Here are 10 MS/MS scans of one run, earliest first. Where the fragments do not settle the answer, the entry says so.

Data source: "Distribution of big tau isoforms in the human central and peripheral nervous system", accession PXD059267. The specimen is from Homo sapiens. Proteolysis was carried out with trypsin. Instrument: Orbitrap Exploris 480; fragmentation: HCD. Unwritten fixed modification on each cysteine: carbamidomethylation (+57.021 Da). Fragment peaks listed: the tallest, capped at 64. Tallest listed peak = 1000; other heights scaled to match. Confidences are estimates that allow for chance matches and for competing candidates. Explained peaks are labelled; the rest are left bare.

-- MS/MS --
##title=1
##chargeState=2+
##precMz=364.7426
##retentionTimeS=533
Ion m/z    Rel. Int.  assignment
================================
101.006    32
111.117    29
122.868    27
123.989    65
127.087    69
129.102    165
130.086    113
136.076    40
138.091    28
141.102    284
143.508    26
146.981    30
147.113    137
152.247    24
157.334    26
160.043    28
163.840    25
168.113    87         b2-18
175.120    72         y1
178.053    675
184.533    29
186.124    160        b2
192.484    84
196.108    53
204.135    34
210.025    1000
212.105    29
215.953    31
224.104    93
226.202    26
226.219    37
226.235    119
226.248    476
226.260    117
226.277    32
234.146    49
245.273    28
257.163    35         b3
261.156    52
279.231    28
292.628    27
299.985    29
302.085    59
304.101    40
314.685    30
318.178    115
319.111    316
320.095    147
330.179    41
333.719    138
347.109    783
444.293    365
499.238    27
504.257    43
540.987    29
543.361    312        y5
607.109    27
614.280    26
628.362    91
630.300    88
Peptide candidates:
  KGAALIR - 0.60
  something else - 0.40

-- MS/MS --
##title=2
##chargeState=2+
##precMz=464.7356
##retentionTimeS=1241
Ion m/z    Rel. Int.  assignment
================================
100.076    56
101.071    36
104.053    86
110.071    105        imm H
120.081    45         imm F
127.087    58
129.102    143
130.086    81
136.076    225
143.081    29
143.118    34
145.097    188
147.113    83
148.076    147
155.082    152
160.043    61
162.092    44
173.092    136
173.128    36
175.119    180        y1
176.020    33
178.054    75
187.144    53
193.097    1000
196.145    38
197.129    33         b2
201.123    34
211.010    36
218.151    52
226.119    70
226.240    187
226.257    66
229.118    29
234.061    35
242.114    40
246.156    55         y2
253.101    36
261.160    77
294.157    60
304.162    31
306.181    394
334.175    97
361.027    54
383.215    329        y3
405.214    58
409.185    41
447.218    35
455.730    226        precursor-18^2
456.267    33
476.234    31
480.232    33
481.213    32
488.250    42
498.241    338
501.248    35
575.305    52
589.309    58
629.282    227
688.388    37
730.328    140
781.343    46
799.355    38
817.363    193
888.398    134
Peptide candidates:
  VPSDFHAR - 0.65
  VPSFDHAR - 0.20
  something else - 0.15

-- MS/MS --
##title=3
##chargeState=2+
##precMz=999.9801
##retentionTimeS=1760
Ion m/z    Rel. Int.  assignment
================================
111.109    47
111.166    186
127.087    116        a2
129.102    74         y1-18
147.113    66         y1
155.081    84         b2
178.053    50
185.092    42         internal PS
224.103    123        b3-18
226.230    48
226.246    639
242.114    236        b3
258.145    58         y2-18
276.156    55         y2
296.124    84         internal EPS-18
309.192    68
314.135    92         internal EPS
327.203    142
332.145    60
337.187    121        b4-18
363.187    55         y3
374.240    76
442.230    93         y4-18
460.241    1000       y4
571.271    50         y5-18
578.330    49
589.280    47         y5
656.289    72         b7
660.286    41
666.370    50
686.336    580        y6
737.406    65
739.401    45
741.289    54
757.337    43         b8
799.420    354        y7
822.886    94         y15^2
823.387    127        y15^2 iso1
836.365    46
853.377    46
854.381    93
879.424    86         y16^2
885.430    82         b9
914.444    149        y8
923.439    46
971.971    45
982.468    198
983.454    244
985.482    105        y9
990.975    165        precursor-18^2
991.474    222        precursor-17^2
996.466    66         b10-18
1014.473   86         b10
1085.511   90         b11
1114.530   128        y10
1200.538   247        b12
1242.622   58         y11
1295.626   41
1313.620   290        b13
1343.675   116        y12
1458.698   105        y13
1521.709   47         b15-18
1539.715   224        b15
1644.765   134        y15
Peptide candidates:
  GPSLGEDTKEADLPEPSEK - 0.99
Modified residues: none
Precursor error: +1.4 ppm
Protein match: Microtubule-associated protein tau (MAPT, P10636)

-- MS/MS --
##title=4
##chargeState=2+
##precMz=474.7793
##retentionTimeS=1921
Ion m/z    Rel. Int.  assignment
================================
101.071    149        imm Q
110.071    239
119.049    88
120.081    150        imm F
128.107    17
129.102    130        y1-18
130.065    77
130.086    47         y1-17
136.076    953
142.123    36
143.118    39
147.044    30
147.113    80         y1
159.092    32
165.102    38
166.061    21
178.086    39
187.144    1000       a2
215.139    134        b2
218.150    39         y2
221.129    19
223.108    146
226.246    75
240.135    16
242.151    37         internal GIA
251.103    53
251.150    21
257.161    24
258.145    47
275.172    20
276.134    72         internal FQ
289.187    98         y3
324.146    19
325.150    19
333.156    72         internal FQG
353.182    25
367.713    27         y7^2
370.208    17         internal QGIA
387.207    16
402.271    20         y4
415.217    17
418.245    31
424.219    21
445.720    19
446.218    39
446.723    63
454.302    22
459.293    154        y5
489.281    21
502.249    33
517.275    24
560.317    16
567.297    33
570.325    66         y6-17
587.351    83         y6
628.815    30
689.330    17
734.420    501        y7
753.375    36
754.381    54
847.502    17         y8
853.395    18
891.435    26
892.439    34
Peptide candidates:
  TIFQGIAAK - 0.99
Modified residues: none
Precursor error: +0.0 ppm
Protein match: 6-phosphogluconate dehydrogenase, decarboxylating (PGD, P52209)

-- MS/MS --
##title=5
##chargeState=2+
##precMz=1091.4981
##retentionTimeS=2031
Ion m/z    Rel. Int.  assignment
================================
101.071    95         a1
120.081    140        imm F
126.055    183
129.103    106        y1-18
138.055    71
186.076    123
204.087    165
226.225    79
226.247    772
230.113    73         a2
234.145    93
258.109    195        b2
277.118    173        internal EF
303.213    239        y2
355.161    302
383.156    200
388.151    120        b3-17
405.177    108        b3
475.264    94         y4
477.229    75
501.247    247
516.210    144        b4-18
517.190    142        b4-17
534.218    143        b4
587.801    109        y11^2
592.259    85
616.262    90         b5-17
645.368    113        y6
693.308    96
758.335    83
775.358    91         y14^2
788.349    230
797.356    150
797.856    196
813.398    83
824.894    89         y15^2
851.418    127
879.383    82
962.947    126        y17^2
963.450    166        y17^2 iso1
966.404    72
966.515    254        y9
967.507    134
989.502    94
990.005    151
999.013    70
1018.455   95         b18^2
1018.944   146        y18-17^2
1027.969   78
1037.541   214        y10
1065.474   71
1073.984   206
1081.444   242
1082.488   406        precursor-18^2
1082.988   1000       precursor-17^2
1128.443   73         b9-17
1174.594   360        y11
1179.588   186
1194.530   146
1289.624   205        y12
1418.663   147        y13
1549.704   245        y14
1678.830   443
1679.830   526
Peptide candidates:
  QEFEVMEDHAGTYGLGDRK - 0.99
Modified residues: none
Precursor error: +0.9 ppm
Protein match: Microtubule-associated protein tau (MAPT, P10636)

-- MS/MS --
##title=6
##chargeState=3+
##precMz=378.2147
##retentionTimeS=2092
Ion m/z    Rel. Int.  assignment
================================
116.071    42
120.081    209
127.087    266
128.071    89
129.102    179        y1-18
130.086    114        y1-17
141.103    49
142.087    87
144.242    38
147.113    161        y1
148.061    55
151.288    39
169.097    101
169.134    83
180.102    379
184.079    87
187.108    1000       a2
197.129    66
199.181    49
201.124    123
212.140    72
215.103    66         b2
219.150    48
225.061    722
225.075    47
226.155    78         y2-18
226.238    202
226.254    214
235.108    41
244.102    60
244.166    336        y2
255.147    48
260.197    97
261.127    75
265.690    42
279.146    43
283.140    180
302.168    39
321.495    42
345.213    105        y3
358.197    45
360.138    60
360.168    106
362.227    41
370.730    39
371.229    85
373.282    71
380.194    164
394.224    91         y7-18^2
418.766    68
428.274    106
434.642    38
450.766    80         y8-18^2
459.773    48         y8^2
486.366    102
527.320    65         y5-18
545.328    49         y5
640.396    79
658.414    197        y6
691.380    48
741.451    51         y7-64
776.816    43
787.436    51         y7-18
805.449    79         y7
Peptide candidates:
  DVLM[+15.9949]ISLTPK - 0.99
Modified residues: oxidation on M4
Precursor error: +1.2 ppm

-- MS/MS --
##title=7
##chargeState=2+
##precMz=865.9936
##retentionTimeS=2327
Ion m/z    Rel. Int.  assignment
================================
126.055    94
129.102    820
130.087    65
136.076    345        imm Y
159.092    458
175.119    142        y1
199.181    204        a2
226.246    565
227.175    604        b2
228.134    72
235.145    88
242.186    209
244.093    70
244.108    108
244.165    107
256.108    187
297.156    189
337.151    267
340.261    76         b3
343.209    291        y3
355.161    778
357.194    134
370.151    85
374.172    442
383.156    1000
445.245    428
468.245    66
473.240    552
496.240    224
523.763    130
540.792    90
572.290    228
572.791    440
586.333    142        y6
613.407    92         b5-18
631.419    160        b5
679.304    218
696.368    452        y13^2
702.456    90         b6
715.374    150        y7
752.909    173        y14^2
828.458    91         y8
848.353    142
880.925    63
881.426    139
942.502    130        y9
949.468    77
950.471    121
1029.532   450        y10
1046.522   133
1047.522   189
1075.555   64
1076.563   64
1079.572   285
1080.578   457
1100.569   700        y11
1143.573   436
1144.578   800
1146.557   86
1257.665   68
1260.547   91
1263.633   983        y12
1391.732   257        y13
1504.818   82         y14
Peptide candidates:
  LLIKYASNLESGVPAR - 0.99
Modified residues: none
Precursor error: -0.0 ppm

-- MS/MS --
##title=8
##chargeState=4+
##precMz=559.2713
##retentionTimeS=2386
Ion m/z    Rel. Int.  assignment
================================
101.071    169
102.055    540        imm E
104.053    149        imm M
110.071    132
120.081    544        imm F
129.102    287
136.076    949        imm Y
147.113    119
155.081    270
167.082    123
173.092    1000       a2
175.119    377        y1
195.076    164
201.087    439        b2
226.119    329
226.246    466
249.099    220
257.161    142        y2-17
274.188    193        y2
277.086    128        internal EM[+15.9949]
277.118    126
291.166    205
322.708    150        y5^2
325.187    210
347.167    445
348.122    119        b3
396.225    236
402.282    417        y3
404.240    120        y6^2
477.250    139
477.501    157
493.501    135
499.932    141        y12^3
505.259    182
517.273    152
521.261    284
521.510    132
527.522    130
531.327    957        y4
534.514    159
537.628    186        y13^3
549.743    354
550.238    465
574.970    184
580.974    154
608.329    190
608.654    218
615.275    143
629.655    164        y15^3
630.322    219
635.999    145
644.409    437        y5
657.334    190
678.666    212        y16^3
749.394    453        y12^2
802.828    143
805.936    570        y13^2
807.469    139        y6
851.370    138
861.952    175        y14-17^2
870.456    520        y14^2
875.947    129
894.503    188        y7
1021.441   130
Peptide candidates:
  AEM[+15.9949]M[+15.9949]ELNDRFASYIEKVR - 0.99
Modified residues: oxidation on M3 and oxidation on M4
Precursor error: +2.4 ppm
Protein match: Glial fibrillary acidic protein (GFAP, P14136)

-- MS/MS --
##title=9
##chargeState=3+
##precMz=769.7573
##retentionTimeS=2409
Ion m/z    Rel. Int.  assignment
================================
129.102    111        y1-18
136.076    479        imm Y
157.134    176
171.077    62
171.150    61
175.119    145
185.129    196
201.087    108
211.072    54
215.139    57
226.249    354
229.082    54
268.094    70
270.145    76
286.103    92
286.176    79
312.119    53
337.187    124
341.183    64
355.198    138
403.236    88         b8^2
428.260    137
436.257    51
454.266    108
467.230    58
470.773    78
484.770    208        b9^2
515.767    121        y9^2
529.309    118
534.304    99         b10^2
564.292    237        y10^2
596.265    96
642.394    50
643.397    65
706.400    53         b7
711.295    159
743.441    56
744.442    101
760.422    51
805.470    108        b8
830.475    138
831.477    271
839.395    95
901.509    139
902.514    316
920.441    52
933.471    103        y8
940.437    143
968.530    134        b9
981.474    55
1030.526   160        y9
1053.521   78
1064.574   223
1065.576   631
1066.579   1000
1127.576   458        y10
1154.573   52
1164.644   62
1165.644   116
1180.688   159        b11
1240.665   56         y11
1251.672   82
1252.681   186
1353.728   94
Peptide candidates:
  GPVRAPQVYVLPPPAEEMTKK - 0.90
Modified residues: none
Precursor error: +1.9 ppm

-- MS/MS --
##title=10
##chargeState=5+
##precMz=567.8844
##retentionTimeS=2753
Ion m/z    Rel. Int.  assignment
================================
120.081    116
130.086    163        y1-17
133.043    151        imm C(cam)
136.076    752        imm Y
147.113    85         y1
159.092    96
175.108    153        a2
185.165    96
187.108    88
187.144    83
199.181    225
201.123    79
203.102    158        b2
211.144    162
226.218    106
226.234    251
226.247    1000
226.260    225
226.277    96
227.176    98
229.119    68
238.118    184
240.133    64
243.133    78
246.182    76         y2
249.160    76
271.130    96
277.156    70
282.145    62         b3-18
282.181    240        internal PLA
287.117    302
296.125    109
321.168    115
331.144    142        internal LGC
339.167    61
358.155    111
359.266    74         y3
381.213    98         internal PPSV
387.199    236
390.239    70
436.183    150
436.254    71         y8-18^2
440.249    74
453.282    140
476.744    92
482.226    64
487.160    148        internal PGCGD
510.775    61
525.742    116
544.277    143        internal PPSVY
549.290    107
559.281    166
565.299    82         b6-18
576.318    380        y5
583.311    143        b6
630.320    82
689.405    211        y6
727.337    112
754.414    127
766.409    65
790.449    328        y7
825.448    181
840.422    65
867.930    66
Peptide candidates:
  TTPPSVYPLAPGCGDTTGSSVTLGCLVK - 0.90
Modified residues: only the fixed ones
Precursor error: +0.9 ppm